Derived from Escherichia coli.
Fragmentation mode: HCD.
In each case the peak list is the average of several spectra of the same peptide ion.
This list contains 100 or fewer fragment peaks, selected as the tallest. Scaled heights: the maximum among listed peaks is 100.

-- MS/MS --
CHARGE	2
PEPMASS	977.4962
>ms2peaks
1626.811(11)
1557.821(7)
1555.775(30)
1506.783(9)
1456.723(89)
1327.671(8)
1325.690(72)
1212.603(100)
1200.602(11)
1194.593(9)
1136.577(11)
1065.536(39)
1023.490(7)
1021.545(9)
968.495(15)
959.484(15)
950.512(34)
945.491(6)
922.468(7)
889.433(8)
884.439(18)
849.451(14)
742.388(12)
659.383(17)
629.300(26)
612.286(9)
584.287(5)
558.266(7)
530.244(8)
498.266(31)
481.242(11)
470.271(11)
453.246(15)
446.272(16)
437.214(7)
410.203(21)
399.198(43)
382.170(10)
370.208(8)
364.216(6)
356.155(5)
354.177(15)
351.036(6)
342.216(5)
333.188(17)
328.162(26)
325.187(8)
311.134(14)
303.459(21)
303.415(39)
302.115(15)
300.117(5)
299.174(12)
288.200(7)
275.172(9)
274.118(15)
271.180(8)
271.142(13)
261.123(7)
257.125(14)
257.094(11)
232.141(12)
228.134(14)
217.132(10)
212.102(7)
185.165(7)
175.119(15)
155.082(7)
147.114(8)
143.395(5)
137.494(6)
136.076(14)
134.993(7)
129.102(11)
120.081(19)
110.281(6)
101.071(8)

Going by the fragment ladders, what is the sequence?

Converting the precursor at m/z 977.4962 (2+) to neutral mass gives 1952.978 Da.

Here is the y series, read from the C-terminus and starting from water plus a proton (19.018):
y1 175.119: +156.101 = R
y2 232.141: +57.022 = G
y3 333.188: +101.047 = T
y4 446.272: +113.084 = L/I
y 659.383: +213.111 = a gap, perhaps G + R, or N + V
y 849.451: +190.068 = W(+3.99)
y 950.512: +101.061 = T
y 1065.536: +115.024 = D
y 1212.603: +147.067 = F
y 1325.690: +113.087 = L/I
y 1456.723: +131.033 = M
y 1555.775: +99.052 = V
y 1626.811: +71.036 = A
Delta (MH+ - last y): 327.17 = an open gap

The b ions, taken from the N-terminus, build up from a proton (1.007):
b 328.162: +327.155 = an open gap
b 399.198: +71.036 = A
b 498.266: +99.068 = V
b 629.300: +131.034 = M
b 742.388: +113.088 = L/I

Partial sequence: [327.155 Da]AVMLFDTW(+3.99)[213.111 Da]LTGR. Any L could be I.

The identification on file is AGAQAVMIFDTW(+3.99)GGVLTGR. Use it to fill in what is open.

AGAQ weighs 327.154, for the gap of 327.155.
GGV weighs 213.111, for the gap of 213.111.
The peptide's calculated mass is 1952.978 Da.

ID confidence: secure, 99%
Fragment ions:
101.07 → a_2
120.08 → imm F
175.12 → y_1
232.14 → y_2
257.13 → int(GAQ)
271.14 → int(AQA)
299.17 → int(QAV)
311.13 → b_4-NH3
328.16 → b_4
333.19 → y_3
370.21 → int(AQAV)
382.17 → b_5-NH3
399.20 → b_5
446.27 → y_4
470.27 → a_6
481.24 → b_6-NH3
498.27 → b_6
612.29 → b_7-NH3
629.30 → b_7
659.38 → y_7
742.39 → b_8
849.45 → y_8
950.51 → y_9
968.50 → parent-H2O^2+
1065.54 → y_10
1194.59 → y_11-H2O
1212.60 → y_11
1325.69 → y_12
1456.72 → y_13
1555.78 → y_14
1626.81 → y_15